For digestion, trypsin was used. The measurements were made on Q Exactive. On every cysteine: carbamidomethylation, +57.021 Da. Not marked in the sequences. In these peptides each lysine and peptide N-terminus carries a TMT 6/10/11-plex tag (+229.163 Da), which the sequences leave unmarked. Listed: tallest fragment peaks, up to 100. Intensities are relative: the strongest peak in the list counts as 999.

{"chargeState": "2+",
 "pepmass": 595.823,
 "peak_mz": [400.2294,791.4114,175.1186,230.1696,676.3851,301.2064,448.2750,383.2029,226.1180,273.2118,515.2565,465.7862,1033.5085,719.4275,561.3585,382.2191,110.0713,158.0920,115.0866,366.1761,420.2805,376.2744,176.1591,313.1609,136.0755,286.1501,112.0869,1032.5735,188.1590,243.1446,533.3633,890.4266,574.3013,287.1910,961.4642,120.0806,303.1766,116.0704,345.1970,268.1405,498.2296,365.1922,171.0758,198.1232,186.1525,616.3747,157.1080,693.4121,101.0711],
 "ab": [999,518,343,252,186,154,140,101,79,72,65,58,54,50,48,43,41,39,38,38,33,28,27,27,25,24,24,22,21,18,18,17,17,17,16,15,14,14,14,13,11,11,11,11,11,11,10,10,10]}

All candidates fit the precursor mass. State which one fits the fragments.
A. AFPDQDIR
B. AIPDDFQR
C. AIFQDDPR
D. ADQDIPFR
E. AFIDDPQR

The answer is E. Counting the matched b and y ions gives 4 for A, 4 for B, 4 for C, 3 for D and 10 for E.

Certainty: secure, 99%
What each peak is: 400.2294 = y3; 791.4114 = b5; 175.1186 = y1; 230.1696 = cleaved tag; 676.3851 = b4; 301.2064 = b1; 448.2750 = b2; 383.2029 = y3-NH3; 226.1180 = PQ internal; 273.2118 = a1; 515.2565 = y4; 561.3585 = b3; 382.2191 = y3-H2O; 158.0920 = y1-NH3; 420.2805 = a2; 286.1501 = y2-NH3; 112.0869 = imm. R-NH3; 533.3633 = a3; 890.4266 = y7; 120.0806 = imm. F; 303.1766 = y2; 498.2296 = y4-NH3; 198.1232 = PQ-CO internal; 157.1080 = y1-H2O; 101.0711 = imm. Q